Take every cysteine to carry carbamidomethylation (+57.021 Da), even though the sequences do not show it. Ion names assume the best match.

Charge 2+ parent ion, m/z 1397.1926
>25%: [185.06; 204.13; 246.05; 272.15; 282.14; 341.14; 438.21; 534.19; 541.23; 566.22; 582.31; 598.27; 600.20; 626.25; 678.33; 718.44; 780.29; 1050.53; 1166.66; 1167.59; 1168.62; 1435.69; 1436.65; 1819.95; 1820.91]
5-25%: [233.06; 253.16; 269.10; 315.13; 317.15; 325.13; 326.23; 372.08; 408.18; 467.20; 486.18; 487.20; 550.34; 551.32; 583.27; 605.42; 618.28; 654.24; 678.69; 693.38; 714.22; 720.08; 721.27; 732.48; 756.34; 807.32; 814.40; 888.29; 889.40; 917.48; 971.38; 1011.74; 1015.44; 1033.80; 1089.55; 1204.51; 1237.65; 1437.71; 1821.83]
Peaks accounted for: 204.13 y2 +GK | 317.15 y3 +I | 618.28 y6 +MAV | 185.06 b2 +AL | 272.15 b3 +S | 541.23 b6 +DGP | 756.34 b8 +QS | 600.20 y6-H2O | 1166.66 y21-H2O^2 | 1050.53 b11-NH3 | 1204.51 y11-NH3 or y22^2
Rank 1: ALSDGPQSLTPDKFDTLMEEMAVIGK (probable)
Modifications: none; Calculated mass: 2792.3612 Da; Mass error: +3.4 ppm; Explained intensity: 18%; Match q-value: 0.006; Protein: 3-deoxy-D-arabinoheptulosonate-7-phosphate synthase (Tery_0171, Q11A11); Taxon: Trichodesmium erythraeum; Residues the ladder does not order: A1-L2, D4-P6, Q7-S8, L9-E20, M21-V23, G25-K26

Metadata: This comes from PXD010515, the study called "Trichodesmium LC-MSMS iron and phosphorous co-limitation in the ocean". The sample originates from Trichodesmium erythraeum IMS101. Recorded for this sample: strain: IMS101. Protease for the digest: trypsin. The peptides were measured on Orbitrap Fusion. The fragment scans are low resolution (about ±0.5 m/z).